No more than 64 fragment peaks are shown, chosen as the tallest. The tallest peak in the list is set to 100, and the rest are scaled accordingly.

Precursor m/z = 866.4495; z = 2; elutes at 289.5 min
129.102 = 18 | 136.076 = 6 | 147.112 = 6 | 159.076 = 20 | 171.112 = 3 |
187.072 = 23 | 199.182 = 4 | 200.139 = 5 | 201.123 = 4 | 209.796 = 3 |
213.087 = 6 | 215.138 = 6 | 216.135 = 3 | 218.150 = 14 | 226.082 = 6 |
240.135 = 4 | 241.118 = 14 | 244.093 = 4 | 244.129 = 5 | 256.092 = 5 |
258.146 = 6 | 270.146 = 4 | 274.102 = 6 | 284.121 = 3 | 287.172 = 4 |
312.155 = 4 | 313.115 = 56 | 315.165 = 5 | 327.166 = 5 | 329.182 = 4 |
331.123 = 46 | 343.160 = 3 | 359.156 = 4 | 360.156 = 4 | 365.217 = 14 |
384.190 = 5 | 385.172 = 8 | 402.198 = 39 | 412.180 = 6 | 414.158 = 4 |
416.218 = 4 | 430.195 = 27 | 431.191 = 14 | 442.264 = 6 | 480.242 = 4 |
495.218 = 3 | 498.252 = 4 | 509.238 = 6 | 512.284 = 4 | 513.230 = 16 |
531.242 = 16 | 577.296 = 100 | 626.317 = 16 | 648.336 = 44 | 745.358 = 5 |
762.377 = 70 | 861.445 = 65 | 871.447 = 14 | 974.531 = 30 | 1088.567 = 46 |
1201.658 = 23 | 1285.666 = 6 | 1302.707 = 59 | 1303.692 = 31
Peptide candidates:
- DASGVTLNLVNAPDFAK	99%
Mods: none; Chemical formula: C76H122N20O26; Theoretical neutral mass: 1730.8839 Da; Share of listed intensity explained: 86%; Backbone bonds with an ion: 15 of 16; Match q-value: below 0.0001; Protein match: D-3-phosphoglycerate dehydrogenase (TRIADDRAFT_37449, B3RTC6); Order taken from the database: D1-A2
Fragment annotation:
129.102 → y_1-H2O
147.112 → y_1
159.076 → a_2
187.072 → b_2
200.139 → y_2-H2O
201.123 → y_2-NH3
213.087 → int. PD
215.138 → int. TL
218.150 → y_2
240.135 → int. GVT-H2O
244.129 → int. SGV
256.092 → b_3-H2O
258.146 → int. GVT
274.102 → b_3
284.121 → int. APD
313.115 → b_4-H2O
315.165 → int. ASGV
329.182 → int. TLN
331.123 → b_4
360.156 → int. PDF
365.217 → y_3
402.198 → a_5
412.180 → b_5-H2O
430.195 → b_5
431.191 → int. APDF
442.264 → int. TLNL
480.242 → y_4
513.230 → b_6-H2O
531.242 → b_6
577.296 → y_5
626.317 → b_7-H2O
648.336 → y_6
745.358 → y_7-NH3
762.377 → y_7
861.445 → y_8
871.447 → b_9
974.531 → y_9
1088.567 → y_10
1201.658 → y_11
1285.666 → y_12-NH3
1302.707 → y_12

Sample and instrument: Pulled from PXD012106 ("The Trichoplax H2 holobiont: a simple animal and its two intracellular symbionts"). Taxon: Trichoplax sp. H2. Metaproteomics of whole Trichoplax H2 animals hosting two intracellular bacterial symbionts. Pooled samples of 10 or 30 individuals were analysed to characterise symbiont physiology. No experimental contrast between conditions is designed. Sample conditions: material: whole animals. Peptides were generated by digestion with trypsin. Spectra were acquired by HCD fragmentation; the instrument was Q Exactive.